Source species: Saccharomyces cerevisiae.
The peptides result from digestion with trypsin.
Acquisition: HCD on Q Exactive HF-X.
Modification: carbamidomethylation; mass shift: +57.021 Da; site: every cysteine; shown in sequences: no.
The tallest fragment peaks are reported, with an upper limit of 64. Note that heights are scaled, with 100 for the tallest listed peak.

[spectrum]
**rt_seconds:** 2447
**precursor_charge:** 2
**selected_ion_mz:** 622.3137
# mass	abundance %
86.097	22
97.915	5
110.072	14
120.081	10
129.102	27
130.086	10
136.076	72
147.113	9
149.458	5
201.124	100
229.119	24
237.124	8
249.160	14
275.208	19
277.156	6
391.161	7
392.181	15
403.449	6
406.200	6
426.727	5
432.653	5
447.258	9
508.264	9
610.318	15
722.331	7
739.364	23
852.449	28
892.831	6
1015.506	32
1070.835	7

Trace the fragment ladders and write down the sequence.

The precursor appears at m/z 622.3137 with charge 2+; its neutral mass is 1242.613 Da.

y-ion ladder, read starting at the C-terminus, from H2O plus a proton (19.018):
y1 147.113: +128.095 = K
y2 275.208: +128.095 = K
y4 447.258: +172.050 = possibly D + G
y5 610.318: +163.060 = Y
y6 739.364: +129.046 = E
y7 852.449: +113.085 = L/I
y8 1015.506: +163.057 = Y
Final y -> MH+: 228.11 = possibly D + L/I, or E + V

b ladder from the N-terminus, baseline proton = 1.007:
b2 229.119: +228.112 = possibly D + L/I, or E + V, or M + P
b3 392.181: +163.062 = Y

Result: [gap 228.112]YLEY[gap 172.050]KK, incomplete where a mass is shown. Leu and Ile weigh the same, so both are written L.

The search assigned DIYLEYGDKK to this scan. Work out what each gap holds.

- DI: calculated 228.111, observed 228.112
- GD: calculated 172.048, observed 172.050
The peptide's calculated mass is 1242.613 Da.

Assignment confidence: 0.99
Peak annotations:
147.113  y1
275.208  y2
447.258  y4
610.318  y5
739.364  y6
852.449  y7
426.727  y7 2+
1015.506  y8
508.264  y8 2+
229.119  b2
392.181  b3
129.102  y1-H2O
130.086  y1-NH3
722.331  y6-NH3
201.124  a2
249.160  internal IY-CO
277.156  internal IY
406.200  internal YLE
86.097  L/I immonium
136.076  Y immonium